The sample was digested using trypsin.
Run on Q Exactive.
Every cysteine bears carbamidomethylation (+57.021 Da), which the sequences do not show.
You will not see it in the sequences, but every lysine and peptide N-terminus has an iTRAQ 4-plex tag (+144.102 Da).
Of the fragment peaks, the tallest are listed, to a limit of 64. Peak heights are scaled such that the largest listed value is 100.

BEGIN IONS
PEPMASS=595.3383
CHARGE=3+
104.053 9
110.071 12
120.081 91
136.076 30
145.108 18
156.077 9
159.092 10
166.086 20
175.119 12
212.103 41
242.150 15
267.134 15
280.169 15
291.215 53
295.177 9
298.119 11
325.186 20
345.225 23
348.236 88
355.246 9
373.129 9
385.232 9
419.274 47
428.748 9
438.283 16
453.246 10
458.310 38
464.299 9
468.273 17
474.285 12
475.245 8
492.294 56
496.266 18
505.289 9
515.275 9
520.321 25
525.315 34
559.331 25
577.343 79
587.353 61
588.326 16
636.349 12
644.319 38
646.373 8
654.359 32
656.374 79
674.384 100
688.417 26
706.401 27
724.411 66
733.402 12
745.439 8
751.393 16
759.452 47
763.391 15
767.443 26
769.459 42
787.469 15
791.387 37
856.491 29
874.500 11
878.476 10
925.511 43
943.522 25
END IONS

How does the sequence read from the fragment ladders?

Precursor at m/z 595.3383 and 3+, hence neutral mass 1782.993 Da.

With water plus a proton (19.018) as the starting point, the y ladder from the C-terminus reads:
y1 291.215: +272.197 = K(+144.10)
y2 348.236: +57.021 = G
y3 419.274: +71.038 = A
y4 520.321: +101.047 = T
y5 577.343: +57.022 = G
y6 724.411: +147.068 = F
From the last y ion up to MH+: 1059.59 = an open gap

b ladder, starting at 1.007 for a proton, read from the N-terminus:
b2 345.225: +344.218 = possibly L/I + S, or T + V, after taking off the terminal +144.10 (order not shown)
b3 458.310: +113.085 = L/I
b4 587.353: +129.043 = E
b5 674.384: +87.031 = S
b6 787.469: +113.085 = L/I
b7 874.500: +87.031 = S

The complement of y 724.411 lies 186.10 from b 874.500: possibly W, or S + V (order not shown)

These singly charged ions give only part of the sequence: {344.218}LESLS{186.10}FGTAGK. I and L are not distinguished.

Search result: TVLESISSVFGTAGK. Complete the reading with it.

[iTRAQ4plex]-TV weighs 344.218, for the gap of 344.218.
SV weighs 186.100, for the gap of 186.10.
Whole peptide: calculated 1782.997 Da, measured 1782.993.

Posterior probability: 99%
Fragment assignments: [(120.081, "immonium F"), (145.108, "whole tag"), (280.169, "y5-H2O^2+"), (291.215, "y1"), (345.225, "b2"), (348.236, "y2"), (419.274, "y3"), (458.310, "b3"), (520.321, "y4"), (559.331, "y5-H2O"), (577.343, "y5"), (587.353, "b4"), (656.374, "b5-H2O"), (674.384, "b5"), (706.401, "y6-H2O"), (724.411, "y6"), (769.459, "b6-H2O"), (787.469, "b6"), (856.491, "b7-H2O"), (874.500, "b7"), (943.522, "b8-H2O")]